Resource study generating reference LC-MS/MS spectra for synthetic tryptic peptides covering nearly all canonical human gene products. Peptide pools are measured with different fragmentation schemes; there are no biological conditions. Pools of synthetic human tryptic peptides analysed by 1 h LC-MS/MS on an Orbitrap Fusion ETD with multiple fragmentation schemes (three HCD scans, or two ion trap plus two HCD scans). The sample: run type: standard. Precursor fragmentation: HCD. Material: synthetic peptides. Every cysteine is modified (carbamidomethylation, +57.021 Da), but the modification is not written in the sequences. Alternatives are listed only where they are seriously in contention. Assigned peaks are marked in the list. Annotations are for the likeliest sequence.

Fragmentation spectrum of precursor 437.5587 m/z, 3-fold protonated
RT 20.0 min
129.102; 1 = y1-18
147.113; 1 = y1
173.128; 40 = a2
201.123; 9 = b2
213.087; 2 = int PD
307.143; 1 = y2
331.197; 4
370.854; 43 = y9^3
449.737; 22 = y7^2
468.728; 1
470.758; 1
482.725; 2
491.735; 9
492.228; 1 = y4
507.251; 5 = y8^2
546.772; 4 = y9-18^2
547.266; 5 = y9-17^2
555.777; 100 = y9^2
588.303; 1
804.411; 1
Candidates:
1. SLPDIRHANCK (confidence 99%)
Modified residues: only the fixed ones | Chemical formula: C54H91N19O17S | Calculated monoisotopic mass: 1309.6561 Da | Explained intensity: 92% | Backbone bonds with an ion: 6 of 10 | Observed mass: 1309.654 Da | Stretches of unproven order: S1-L2, I5-H7, A8-N9